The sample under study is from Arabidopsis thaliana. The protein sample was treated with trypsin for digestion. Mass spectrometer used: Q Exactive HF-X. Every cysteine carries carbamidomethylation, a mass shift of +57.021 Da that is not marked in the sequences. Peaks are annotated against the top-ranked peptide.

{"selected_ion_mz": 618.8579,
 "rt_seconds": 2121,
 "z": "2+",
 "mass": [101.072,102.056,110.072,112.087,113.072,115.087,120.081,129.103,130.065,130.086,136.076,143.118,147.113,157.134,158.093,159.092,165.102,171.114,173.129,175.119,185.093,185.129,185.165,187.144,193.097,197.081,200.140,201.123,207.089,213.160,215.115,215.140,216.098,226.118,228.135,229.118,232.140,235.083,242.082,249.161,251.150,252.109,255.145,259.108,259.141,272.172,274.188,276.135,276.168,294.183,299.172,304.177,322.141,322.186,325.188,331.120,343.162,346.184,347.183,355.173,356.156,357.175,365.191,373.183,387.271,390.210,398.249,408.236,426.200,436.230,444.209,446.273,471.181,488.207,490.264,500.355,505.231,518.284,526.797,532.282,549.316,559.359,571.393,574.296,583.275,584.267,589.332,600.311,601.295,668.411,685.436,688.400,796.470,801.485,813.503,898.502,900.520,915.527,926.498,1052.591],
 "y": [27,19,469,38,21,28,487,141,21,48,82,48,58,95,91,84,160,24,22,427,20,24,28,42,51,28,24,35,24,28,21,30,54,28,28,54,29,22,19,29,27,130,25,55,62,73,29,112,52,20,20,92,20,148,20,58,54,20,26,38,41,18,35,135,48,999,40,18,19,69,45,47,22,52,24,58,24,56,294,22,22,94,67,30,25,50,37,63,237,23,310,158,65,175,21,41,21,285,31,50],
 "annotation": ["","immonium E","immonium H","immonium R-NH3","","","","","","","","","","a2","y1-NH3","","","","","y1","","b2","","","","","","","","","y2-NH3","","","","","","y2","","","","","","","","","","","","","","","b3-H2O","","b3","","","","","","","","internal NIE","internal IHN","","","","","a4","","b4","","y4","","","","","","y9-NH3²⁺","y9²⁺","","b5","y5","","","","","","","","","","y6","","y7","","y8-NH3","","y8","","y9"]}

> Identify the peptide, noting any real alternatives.
AIHNIEITLGR
Confidence in the match: very strong